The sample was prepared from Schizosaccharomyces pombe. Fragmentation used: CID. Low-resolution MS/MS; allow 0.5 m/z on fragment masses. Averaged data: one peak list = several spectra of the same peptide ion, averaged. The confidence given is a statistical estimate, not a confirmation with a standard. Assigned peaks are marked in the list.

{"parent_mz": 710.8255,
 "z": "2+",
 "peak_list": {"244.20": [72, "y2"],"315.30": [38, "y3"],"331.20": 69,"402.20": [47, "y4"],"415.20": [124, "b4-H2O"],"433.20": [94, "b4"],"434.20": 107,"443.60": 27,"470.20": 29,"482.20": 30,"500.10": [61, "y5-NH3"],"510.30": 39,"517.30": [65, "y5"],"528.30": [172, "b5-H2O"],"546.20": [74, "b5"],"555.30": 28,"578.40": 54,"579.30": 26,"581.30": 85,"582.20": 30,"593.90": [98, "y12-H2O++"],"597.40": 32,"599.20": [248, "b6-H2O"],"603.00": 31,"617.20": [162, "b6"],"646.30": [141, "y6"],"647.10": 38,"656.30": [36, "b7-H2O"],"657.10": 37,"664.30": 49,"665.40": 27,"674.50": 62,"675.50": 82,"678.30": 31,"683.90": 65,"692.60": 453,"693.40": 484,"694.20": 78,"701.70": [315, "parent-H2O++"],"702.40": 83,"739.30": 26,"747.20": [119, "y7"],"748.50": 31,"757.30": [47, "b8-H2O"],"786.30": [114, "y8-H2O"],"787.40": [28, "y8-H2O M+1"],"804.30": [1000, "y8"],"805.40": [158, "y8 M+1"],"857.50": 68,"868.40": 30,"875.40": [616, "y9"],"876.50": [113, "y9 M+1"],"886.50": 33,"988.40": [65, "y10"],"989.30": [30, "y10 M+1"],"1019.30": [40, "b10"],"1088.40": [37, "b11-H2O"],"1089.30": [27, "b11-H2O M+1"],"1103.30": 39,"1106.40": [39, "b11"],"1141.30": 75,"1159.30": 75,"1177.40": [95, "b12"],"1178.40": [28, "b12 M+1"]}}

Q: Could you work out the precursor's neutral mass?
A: It is 1419.636 Da, since (m/z − 1.00728) × 2 gives that value.

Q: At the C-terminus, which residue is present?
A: K, that is, lysine.

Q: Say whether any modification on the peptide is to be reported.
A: The answer is no.

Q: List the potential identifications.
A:
  ESTDLAGTEDSAPK (99%)

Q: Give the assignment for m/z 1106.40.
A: The ion observed at m/z 1106.40 is b11. It represents the first 11 residues (ESTDLAGTEDS), charge 1+.

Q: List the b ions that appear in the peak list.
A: b4, b5, b6, b10, b11 and b12.

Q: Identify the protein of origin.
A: rRNA-processing protein utp23 (utp23, O74862), residues 197 to 210.